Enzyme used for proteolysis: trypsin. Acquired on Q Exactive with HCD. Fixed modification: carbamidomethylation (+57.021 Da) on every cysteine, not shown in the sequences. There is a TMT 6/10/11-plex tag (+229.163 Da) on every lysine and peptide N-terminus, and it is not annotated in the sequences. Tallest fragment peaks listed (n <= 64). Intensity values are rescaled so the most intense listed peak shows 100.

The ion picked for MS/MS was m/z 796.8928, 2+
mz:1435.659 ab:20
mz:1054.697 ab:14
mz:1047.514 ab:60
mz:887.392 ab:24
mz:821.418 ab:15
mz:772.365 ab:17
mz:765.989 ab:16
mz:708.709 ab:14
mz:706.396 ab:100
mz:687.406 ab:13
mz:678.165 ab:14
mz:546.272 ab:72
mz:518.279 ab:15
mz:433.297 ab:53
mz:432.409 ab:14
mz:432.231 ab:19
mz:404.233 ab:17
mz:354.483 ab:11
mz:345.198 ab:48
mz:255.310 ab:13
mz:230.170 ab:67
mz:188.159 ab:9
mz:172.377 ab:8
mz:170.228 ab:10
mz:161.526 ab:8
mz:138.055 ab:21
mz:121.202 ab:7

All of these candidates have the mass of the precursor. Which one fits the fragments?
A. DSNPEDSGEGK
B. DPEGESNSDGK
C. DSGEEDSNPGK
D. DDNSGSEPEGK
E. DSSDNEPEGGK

DSNPEDSGEGK (A). The b and y ion matches total 9 for A, 2 for B, 3 for C, 2 for D and 3 for E.

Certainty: secure, 99%
Peak labels:
| m/z | ion |
|---|---|
| 230.170 | whole tag |
| 345.198 | b_1 |
| 404.233 | a_2 |
| 432.231 | b_2 |
| 433.297 | y_2 |
| 518.279 | a_3 |
| 546.272 | b_3 |
| 706.396 | y_5 |
| 772.365 | b_5 |
| 821.418 | y_6 |
| 887.392 | b_6 |
| 1047.514 | y_8 |